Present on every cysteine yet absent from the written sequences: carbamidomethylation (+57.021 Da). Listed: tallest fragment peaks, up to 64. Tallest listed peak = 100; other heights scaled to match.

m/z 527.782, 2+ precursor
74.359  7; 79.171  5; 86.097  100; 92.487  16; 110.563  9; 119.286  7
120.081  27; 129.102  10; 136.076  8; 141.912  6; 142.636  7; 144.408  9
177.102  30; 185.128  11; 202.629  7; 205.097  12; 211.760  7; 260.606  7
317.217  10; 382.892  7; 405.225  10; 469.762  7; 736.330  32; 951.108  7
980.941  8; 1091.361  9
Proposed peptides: {"LAQFDYGLK": "fair", "LAQFDYGIK": "speculative"}
These differ only by I and L, which have the same mass.
Fragment assignments (best match):
74.359  7 <?>; 79.171  5 <?>; 86.097  100 <immonium L/I>; 92.487  16 <?>; 110.563  9 <?>; 119.286  7 <?>
120.081  27 <immonium F>; 129.102  10 <y1-H2O+>; 136.076  8 <immonium Y>; 141.912  6 <?>; 142.636  7 <?>; 144.408  9 <?>
177.102  30 <?>; 185.128  11 <b2+>; 202.629  7 <?>; 205.097  12 <?>; 211.760  7 <?>; 260.606  7 <?>
317.217  10 <y3+>; 382.892  7 <?>; 405.225  10 <?>; 469.762  7 <?>; 736.330  32 <?>; 951.108  7 <?>
980.941  8 <?>; 1091.361  9 <?>

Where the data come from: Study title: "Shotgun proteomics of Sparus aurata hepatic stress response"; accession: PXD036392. The sample was sourced from Sparus aurata. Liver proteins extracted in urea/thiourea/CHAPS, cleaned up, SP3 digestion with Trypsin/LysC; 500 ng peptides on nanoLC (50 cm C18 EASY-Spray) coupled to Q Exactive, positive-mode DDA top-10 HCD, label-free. Recorded for this sample: material: liver; trial: net handling; time: 45 days. The digesting enzyme was trypsin. These spectra were measured on Q Exactive.